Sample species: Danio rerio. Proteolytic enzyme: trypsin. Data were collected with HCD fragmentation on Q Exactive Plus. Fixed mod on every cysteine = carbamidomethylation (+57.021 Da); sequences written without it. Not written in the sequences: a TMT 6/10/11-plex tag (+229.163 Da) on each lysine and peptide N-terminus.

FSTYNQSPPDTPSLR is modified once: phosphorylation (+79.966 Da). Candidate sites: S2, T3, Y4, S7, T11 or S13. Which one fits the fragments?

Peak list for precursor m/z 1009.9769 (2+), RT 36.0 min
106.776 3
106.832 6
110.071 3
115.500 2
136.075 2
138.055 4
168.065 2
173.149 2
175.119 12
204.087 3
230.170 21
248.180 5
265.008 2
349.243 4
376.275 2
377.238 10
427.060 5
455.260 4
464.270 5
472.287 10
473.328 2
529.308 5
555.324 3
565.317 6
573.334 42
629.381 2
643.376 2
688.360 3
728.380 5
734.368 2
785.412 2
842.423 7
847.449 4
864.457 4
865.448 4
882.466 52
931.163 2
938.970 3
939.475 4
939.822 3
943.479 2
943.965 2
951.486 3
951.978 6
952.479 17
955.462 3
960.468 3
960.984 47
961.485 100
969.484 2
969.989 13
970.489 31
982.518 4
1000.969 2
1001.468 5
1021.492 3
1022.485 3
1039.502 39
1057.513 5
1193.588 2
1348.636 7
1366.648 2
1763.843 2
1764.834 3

The residue carrying it is S7: FSTYNQS[+79.9663]PPDTPSLR. For b4 at 728.380, b5 at 842.423 and b6 at 970.489, S7 gives a match and placement on Y4 gives none. b3 at 565.317, b5 at 842.423 and b6 at 970.489 will fit S7 but will not fit T3. Placement on S7 fits y5 at 573.334, y6 at 688.360 and y8 at 882.466; placement on T11 does not.

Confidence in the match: 0.99
Identified fragments:
175.12: y1
472.29: y4
573.33: y5
688.36: y6
785.41: y7
882.47: y8
377.24: b1
464.27: b2
565.32: b3
728.38: b4
842.42: b5
970.49: b6
455.26: y4-NH3
555.32: y5-H2O
864.46: y8-H2O
865.45: y8-NH3
951.49: y9-H3PO4
1193.59: y11-H3PO4
952.48: b6-H2O
1039.50: b7-H3PO4
1348.64: b10-H3PO4
349.24: a1
960.98: p-H3PO4 2+
1000.97: p-H2O 2+
1001.47: p-NH3 2+
136.08: immonium Y
230.17: cleaved tag
961.49: p-H3PO4 2+ M+1